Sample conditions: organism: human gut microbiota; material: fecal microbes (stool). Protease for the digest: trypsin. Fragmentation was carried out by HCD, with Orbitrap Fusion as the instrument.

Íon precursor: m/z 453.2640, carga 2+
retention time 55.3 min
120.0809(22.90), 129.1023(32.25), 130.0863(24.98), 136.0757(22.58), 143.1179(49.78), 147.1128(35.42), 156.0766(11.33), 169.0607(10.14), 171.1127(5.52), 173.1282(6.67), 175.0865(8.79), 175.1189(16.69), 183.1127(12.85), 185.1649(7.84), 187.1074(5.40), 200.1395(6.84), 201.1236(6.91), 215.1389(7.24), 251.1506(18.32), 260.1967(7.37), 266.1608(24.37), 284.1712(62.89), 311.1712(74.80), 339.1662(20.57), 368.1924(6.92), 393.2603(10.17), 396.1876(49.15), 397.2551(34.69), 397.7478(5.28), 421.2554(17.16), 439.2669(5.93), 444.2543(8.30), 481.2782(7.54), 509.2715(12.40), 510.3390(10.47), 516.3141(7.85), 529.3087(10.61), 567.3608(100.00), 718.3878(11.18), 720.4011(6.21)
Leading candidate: (-17.03)-QGGIGIIHK (confidence 99%)
Mods: cyclisation to pyroglutamate on the N-terminus
Chemical formula: C41H68N12O11
Precursor error: +0.4 ppm
Intensity explained: 76%
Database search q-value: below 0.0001
Precursor neutral mass: 904.513 Da
Stretches of unproven order: G3-I4
Assignments: 147.1128 is y1; 284.1712 is y2; 397.2551 is y3; 510.3390 is y4; 567.3608 is y5; 397.7478 is y8++; 169.0607 is b2; 339.1662 is b4; 396.1876 is b5; 509.2715 is b6; 129.1023 is y1-H2O; 130.0863 is y1-NH3; 266.1608 is y2-H2O; 311.1712 is a4; 368.1924 is a5; 481.2782 is a6; 444.2543 is precursor-H2O++; 143.1179 is internal-GI-CO; 171.1127 is internal-GI; 251.1506 is internal-IH; 421.2554 is internal-GIIH